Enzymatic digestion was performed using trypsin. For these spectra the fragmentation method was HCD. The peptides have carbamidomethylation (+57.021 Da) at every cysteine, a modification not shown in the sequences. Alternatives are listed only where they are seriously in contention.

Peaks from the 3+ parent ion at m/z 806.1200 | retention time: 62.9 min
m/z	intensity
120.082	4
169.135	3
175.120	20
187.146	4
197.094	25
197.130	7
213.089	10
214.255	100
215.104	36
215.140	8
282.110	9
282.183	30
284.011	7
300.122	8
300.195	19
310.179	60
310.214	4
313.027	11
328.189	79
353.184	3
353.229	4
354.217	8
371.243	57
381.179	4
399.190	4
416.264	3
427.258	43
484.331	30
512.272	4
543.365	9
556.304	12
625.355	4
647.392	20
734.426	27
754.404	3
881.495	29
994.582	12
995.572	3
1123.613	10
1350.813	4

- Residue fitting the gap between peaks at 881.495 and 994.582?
  Observed difference: 113.087. Matching residue: leucine or isoleucine (L/I). Residue mass: 113.084.

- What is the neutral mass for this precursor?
  2415.338 Da, which is the difference m/z − 1.00728 multiplied by 3.

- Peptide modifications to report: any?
  Yes. Modification entry: acetylation on the N-terminus.

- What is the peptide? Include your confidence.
  [+42.0106]-ATLVELPDSVLLEIFSYLPVR
Posterior probability: 99%

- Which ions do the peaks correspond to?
  m/z 328.189: b3
m/z 310.179: b3-H2O
m/z 371.243: y3
m/z 427.258: b4
m/z 215.104: b2
m/z 484.331: y4
m/z 881.495: y7
m/z 734.426: y6
m/z 197.094: b2-H2O
m/z 647.392: y5
m/z 175.120: y1
m/z 300.195: a3
m/z 994.582: y8
m/z 556.304: b5
m/z 213.089: internal-PD
m/z 282.110: internal-PDS-H2O
m/z 300.122: internal-PDS
m/z 354.217: y3-NH3
m/z 215.140: internal-TL
m/z 197.130: internal-PV
m/z 187.146: internal-TL-CO
m/z 120.082: imm F
m/z 310.214: internal-LPV
m/z 399.190: internal-PDSV
m/z 512.272: internal-PDSVL
m/z 353.229: y3-H2O
m/z 169.135: internal-PV-CO

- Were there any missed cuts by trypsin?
  No site was missed.